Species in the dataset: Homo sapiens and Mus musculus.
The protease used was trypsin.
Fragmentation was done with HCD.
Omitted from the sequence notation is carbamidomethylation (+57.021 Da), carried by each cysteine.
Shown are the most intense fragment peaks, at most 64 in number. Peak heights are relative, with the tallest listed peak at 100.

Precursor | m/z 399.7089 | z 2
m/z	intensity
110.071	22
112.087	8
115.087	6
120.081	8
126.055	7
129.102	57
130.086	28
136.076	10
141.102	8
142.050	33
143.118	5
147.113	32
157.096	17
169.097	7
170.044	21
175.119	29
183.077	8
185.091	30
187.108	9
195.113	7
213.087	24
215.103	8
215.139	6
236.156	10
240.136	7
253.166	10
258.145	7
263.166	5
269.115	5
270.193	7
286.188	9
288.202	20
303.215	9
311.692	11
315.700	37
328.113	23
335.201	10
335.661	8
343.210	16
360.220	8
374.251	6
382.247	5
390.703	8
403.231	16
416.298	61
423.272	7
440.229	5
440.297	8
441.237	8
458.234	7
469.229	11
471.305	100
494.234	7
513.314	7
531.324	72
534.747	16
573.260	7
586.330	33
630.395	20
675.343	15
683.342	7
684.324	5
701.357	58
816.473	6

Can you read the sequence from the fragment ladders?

The precursor ion (m/z 399.7089, charge 2+) has a neutral mass of 797.403 Da.

Starting from water plus a proton (19.018), the y series reads from the C-terminus:
y1 147.113: +128.095 = K
y2 303.215: +156.102 = R
y3 374.251: +71.036 = A
y4 471.305: +97.054 = P
y5 586.330: +115.025 = D
y6 701.357: +115.027 = D
MH+ minus the last y ion: 97.05 = P

b ladder, read from the N-terminal end, beginning with a proton (1.007):
b2 213.087: +212.080 = a gap that may be D + P (this step gives no order)
b3 328.113: +115.026 = D

matched_peptide = PDDPARK; calculated_mass = 797.403 Da.

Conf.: 99%
Interpreted peaks:
ion	m/z
immonium R-NH3	112.087
y(1)-H2O	129.102
y(1)-NH3	130.086
y(1)	147.113
a(2)	185.091
b(2)	213.087
y(4) 2+	236.156
y(2)-NH3	286.188
y(2)	303.215
b(3)	328.113
y(3)	374.251
prec-H2O 2+	390.703
y(4)	471.305
y(5)	586.330
y(6)-H2O	683.342
y(6)-NH3	684.324
y(6)	701.357